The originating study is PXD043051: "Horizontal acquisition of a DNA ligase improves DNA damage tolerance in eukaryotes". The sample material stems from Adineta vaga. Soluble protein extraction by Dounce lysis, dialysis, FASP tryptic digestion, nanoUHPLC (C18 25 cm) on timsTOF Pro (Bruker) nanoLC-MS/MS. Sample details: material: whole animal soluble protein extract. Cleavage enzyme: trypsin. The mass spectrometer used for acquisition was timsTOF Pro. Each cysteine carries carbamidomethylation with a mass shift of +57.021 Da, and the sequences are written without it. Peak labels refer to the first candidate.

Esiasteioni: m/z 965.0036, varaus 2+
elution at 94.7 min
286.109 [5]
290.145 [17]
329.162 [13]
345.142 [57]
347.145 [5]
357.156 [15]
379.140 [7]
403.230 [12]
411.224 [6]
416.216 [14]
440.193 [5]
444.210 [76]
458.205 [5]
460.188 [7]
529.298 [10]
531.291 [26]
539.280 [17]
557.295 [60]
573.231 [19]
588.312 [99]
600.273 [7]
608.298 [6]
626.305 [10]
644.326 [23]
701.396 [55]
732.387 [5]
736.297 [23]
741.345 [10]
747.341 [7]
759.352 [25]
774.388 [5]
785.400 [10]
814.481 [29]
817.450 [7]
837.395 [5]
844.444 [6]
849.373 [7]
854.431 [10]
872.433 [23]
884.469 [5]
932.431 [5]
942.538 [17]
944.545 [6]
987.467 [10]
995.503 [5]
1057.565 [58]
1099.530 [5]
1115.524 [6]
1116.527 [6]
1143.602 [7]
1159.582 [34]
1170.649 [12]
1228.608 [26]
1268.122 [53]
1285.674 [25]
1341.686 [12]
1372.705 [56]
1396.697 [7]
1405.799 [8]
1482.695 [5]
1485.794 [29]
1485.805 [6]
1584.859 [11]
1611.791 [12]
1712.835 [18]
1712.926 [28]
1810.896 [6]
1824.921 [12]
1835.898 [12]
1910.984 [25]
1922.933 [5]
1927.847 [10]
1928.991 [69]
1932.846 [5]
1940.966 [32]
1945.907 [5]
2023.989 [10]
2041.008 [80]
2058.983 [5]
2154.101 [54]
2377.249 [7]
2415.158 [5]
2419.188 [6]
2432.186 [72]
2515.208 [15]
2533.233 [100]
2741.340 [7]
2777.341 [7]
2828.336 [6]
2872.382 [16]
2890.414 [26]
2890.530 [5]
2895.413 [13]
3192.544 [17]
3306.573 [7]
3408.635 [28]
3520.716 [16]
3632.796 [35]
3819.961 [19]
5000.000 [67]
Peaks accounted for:
| m/z | ion |
|---|---|
| 290.145 | y(2) |
| 345.142 | b(3) |
| 403.230 | y(3) |
| 416.216 | a(4) |
| 444.210 | b(4) |
| 529.298 | a(5) |
| 531.291 | y(4) |
| 539.280 | b(5)-H2O |
| 557.295 | b(5) |
| 588.312 | y(5) |
| 644.326 | b(6) |
| 701.396 | y(6) |
| 741.345 | b(7)-H2O |
| 759.352 | b(7) |
| 814.481 | y(7) |
| 844.444 | a(8) |
| 854.431 | b(8)-H2O |
| 872.433 | b(8) |
| 942.538 | y(8) |
| 987.467 | b(9) |
| 1057.565 | y(9) |
| 1115.524 | b(10) |
| 1116.527 | b(10) M+1 |
| 1170.649 | y(10) |
| 1228.608 | b(11) |
| 1285.674 | y(11) |
| 1341.686 | b(12) |
| 1372.705 | y(12) |
| 1485.794 | y(13) |
| 1584.859 | y(14) |
| 1712.926 | y(15) |
| 1824.921 | y(16)-NH3 |
| 1928.991 | precursor |
Assignment: SEQVLSDIDQILGQIDR, probability 99%
Modifications: none; Precursor mass error: +3.9 ppm; Backbone bonds with an ion: 14 of 16; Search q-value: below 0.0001; Precursor neutral mass: 1927.993 Da